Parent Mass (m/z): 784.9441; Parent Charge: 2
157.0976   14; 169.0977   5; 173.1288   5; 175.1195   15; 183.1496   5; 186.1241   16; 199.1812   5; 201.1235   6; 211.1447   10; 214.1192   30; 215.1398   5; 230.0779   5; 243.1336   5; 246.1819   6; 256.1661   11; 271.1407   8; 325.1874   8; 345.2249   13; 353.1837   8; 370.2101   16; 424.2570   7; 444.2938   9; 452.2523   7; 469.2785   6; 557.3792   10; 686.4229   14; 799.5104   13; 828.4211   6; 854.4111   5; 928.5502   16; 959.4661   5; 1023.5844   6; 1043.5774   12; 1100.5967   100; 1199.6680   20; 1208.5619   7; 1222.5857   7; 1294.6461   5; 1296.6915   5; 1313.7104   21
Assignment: GVVNVGDEIEIVGIR - leaning
Neutral mass: 1567.874 Da
Labelled peaks: {"b2": 157.0976, "y1": 175.1195, "VN-28 internal": 186.1241, "VN internal": 214.1192, "EI-28 internal": 215.1398, "EI internal": 243.1336, "b3": 256.1661, "NVG internal": 271.1407, "y3": 345.2249, "b4-17": 353.1837, "b4": 370.2101, "y4": 444.2938, "b5-17": 452.2523, "b5": 469.2785, "y5": 557.3792, "y6": 686.4229, "y7": 799.5104, "y8": 928.5502, "y9": 1043.5774, "y10": 1100.5967, "y11": 1199.6680, "y12-17": 1296.6915, "y12": 1313.7104}

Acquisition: Peptides were generated by digestion with trypsin. The peptides were measured on Q Exactive.